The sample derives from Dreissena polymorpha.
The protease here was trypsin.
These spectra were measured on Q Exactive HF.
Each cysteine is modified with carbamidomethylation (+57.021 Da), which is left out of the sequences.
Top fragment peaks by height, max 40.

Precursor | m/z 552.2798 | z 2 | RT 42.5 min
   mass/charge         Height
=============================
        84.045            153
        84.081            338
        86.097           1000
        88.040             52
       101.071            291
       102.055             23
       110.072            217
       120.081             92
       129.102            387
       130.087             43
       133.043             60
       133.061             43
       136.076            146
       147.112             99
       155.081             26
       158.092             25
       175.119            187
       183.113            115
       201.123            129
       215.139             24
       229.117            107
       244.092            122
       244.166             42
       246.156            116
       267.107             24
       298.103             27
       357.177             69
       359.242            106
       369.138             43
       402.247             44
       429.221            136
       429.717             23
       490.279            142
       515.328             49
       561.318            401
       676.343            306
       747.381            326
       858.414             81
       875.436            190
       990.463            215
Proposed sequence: IDQADAMIAR (near certain, 99%)
Mods: none
Chemical formula: C45H78N14O16S
Monoisotopic mass: 1102.5441 Da
Error: +0.9 ppm
Share of listed intensity explained: 69%
Cleavages seen: 9 of 9
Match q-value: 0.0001
Protein: C-type lectin domain-containing protein (DPMN_160542, A0A9D4ENN9)
Organism: Dreissena polymorpha
Residues the ladder does not order: none
Marked peaks:
* 84.05 = imm Q-NH3
* 86.10 = imm L/I
* 88.04 = imm D
* 101.07 = imm Q
* 158.09 = y1-NH3
* 175.12 = y1
* 201.12 = a2
* 229.12 = b2
* 244.09 = int(DQ)
* 246.16 = y2
* 357.18 = b3
* 359.24 = y3
* 429.22 = y8-H2O^2
* 429.72 = y8-NH3^2
* 490.28 = y4
* 561.32 = y5
* 676.34 = y6
* 747.38 = y7
* 858.41 = b8
* 875.44 = y8
* 990.46 = y9